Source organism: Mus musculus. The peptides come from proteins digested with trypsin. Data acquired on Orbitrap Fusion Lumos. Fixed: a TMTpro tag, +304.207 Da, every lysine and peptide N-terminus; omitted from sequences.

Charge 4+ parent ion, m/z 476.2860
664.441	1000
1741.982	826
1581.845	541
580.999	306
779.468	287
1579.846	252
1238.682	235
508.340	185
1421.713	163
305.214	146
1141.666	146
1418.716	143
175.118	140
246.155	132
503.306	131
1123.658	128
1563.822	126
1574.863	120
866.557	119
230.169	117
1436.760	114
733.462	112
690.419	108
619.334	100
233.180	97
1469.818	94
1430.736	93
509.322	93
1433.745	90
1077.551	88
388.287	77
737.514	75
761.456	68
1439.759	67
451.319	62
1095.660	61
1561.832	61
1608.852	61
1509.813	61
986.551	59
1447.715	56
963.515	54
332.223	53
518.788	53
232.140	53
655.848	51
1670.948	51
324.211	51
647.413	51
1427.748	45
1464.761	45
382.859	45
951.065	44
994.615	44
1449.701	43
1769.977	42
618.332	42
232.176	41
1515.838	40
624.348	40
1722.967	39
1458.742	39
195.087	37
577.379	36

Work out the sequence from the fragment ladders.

Converting the precursor at m/z 476.2860 (4+) to neutral mass gives 1901.115 Da.

Reading the y ions from the C-terminus, with water plus a proton (19.018) as the start:
y1 451.319: +432.301 = K(+304.21)
y2 508.340: +57.021 = G
y3 664.441: +156.101 = R
y4 779.468: +115.027 = D
Last y -> MH+ (whole peptide): 1122.65 = an open gap

b ladder from the N-terminus, baseline proton = 1.007:
b1 737.514: +736.507 = K(+304.21) with the terminal +304.21
b2 866.557: +129.043 = E
b3 994.615: +128.058 = Q
b4 1123.658: +129.043 = E
b5 1238.682: +115.024 = D
From: last b ion; to: whole peptide (MH+ - H2O); difference: 645.43 = an open gap

The peptide that matches is KEQEDRGK, with a calculated mass of 1901.115 Da.

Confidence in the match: 99%
Ion assignments:
m/z 451.319: y1
m/z 508.340: y2
m/z 664.441: y3
m/z 779.468: y4
m/z 518.788: y6^2+
m/z 737.514: b1
m/z 866.557: b2
m/z 994.615: b3
m/z 1123.658: b4
m/z 1238.682: b5
m/z 647.413: y3-17
m/z 324.211: y3-17^2+
m/z 761.456: y4-18
m/z 1095.660: a4
m/z 305.214: whole tag